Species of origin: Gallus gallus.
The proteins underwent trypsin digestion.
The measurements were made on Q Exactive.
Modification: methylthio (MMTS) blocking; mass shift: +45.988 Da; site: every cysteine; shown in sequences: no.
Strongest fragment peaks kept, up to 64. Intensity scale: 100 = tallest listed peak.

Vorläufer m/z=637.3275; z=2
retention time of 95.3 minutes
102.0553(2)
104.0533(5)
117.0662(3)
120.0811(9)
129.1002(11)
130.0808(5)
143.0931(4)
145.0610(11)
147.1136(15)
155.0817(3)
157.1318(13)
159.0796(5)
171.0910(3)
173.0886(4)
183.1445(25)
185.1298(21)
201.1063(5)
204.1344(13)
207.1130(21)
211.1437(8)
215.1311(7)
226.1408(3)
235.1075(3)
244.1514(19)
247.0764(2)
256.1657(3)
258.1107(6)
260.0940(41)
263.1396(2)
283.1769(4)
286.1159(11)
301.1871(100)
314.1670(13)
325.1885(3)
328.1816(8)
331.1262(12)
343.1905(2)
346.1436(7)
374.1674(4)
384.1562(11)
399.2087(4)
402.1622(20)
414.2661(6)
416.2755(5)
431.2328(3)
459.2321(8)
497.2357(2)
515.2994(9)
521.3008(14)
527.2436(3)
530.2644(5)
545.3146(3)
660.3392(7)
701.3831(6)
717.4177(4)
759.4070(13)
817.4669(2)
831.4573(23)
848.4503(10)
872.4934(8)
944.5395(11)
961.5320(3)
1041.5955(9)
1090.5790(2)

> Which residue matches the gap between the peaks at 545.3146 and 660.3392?
Observed 115.0246, residue mass 115.0269, matched to aspartate (D).

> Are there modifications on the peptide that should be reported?
No.

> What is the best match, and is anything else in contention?
SGDAAIVDMIPGK
P(correct): 99%

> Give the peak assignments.
104.0533 (M immonium), 117.0662 (a2), 145.0610 (b2), 147.1136 (y1), 204.1344 (y2), 256.1657 (int(AAI)), 258.1107 (int(DAA)), 283.1769 (y3-H2O), 301.1871 (y3), 331.1262 (b4), 346.1436 (int(VDM)), 374.1674 (a5), 384.1562 (b5-H2O), 399.2087 (int(MIPG)), 402.1622 (b5), 497.2357 (b6-H2O), 545.3146 (y5), 660.3392 (y6), 759.4070 (y7), 872.4934 (y8)

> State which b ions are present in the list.
b2, b4 and b5.

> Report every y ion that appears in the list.
y1, y2, y3, y5, y6, y7 and y8.